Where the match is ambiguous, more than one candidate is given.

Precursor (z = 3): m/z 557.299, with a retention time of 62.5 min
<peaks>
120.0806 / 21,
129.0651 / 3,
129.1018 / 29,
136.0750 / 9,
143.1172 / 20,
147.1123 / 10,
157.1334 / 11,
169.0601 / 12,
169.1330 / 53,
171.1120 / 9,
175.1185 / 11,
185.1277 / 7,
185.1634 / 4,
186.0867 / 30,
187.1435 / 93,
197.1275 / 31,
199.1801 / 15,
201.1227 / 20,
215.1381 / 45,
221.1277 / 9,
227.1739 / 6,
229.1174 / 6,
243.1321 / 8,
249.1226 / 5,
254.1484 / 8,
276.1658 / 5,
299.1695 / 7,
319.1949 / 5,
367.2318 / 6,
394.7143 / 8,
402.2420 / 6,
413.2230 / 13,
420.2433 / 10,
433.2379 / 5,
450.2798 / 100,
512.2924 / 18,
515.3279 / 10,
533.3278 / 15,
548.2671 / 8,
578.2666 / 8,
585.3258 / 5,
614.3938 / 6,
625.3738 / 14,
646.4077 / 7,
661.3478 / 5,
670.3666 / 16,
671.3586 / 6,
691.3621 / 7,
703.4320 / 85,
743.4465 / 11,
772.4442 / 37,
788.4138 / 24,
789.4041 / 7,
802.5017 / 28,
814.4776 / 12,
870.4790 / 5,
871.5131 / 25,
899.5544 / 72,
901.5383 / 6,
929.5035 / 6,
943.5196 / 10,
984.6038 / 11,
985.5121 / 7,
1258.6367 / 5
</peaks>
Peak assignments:
- 175.1185: y1
- 413.2230: y3
- 670.3666: y6
- 870.4790: y8
- 985.5121: y9
- 1258.6367: y12
- 186.0867: b2
- 299.1695: b3
- 169.0601: b2-NH3
Best candidate: GQILSSVDTVLGSTHR
Confidence: highly likely, 90%
Runners-up: nothing close
Intensity explained: 10% | Source protein: mRNA guanylyltransferase (A0A7M7HC32) | Neutral mass: 1668.875 Da | Order not shown by the fragments: G1-Q2, S5-V7, T9-V10, L11-S13, T14-H15
Probable co-eluting peptide: TLPVGILTTAK [z=2] - y1 147.1123, b2 215.1381, y3 319.1949, y4 420.2433, y5 533.3278, y6 646.4077, y7 703.4320, y8 802.5017, y9 899.5544

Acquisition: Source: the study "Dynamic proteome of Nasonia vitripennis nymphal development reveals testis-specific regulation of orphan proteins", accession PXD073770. The sample derives from Nasonia vitripennis. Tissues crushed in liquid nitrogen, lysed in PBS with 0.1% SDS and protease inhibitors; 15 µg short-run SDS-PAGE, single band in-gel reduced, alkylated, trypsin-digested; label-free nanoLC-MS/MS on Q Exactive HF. Proteins were cut into peptides with trypsin. MS used: Q Exactive HF.